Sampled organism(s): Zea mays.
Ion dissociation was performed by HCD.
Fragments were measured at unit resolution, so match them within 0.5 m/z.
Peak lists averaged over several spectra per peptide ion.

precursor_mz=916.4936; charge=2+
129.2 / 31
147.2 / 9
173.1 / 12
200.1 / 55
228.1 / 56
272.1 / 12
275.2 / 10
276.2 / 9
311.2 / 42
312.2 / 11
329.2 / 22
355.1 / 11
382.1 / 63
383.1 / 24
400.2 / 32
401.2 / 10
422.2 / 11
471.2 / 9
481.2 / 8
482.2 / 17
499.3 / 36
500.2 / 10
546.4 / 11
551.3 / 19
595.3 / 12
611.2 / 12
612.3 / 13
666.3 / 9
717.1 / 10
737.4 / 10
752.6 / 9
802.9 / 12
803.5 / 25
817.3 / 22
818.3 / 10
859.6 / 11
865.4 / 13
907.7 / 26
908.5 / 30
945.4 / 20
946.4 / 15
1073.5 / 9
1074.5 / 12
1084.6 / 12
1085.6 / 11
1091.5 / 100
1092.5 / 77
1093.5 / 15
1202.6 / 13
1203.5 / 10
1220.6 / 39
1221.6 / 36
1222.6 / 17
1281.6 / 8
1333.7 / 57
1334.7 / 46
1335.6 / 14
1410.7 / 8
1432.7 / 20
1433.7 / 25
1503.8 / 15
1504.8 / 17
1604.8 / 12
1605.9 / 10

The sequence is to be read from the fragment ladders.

The precursor ion (m/z 916.4936, charge 2+) has a neutral mass of 1830.973 Da.

The y series goes from the C-terminus, and its starting value is water plus a proton (19.018):
y1 147.2: +128.2 = K/Q
y2 275.2: +128.0 = K/Q
y3 422.2: +147.0 = F
y4 551.3: +129.1 = E
y5 666.3: +115.0 = D
y6 737.4: +71.1 = A
y7 865.4: +128.0 = K/Q
y9 1091.5: +226.1 = a gap that fits E + P, or L/I + L/I (order open)
y10 1220.6: +129.1 = E
y11 1333.7: +113.1 = L/I
y12 1432.7: +99.0 = V
y13 1503.8: +71.1 = A
y14 1604.8: +101.0 = T
Last y -> MH+ (whole peptide): 227.2 = a gap that fits A + R, or K/Q + V, or L/I + N (order open)

b ladder, starting at 1.007 for a proton, read from the N-terminus:
b2 228.1: +227.1 = a gap that fits A + R, or K/Q + V, or L/I + N (order open)
b3 329.2: +101.1 = T
b4 400.2: +71.0 = A
b5 499.3: +99.1 = V
b6 612.3: +113.0 = L/I
b(n) 1281.6: +669.3 = a gap (residues unknown)
b(n) 1410.7: +129.1 = E
From the final b ion to the full peptide (MH+, water subtracted): 403.3 = a gap (residues unknown)

So far the sequence reads [227.1 Da]TAVLE[226.1 Da](K/Q)ADEF(K/Q)(K/Q), with masses in place of the unread parts. L = Leu or Ile.

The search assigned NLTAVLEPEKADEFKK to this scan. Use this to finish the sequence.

227.1 Da is NL, whose residues add up to 227.127.
226.1 Da is PE, whose residues add up to 226.095.
The whole peptide comes to 1830.973 Da, against 1830.973 measured.

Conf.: secure, 99%
Annotated peaks: 147.2 [y1]; 275.2 [y2]; 422.2 [y3]; 551.3 [y4]; 666.3 [y5]; 737.4 [y6]; 865.4 [y7]; 1091.5 [y9]; 546.4 [y9^2]; 1220.6 [y10]; 611.2 [y10^2]; 1333.7 [y11]; 1432.7 [y12]; 717.1 [y12^2]; 1503.8 [y13]; 752.6 [y13^2]; 1604.8 [y14]; 802.9 [y14^2]; 859.6 [y15^2]; 228.1 [b2]; 329.2 [b3]; 400.2 [b4]; 499.3 [b5]; 612.3 [b6]; 1281.6 [b12]; 1410.7 [b13]; 129.2 [y1-H2O]; 1074.5 [y9-NH3]; 1202.6 [y10-H2O]; 311.2 [b3-H2O]; 382.1 [b4-H2O]; 481.2 [b5-H2O]; 482.2 [b5-NH3]; 595.3 [b6-NH3]; 200.1 [a2]; 471.2 [a5]; 907.7 [precursor-H2O^2]; 401.2 [b4 13C]; 500.2 [b5 13C]; 1092.5 [y9 13C]; 1221.6 [y10 13C]; 1334.7 [y11 13C]; 1504.8 [y13 13C]; 1605.9 [y14 13C]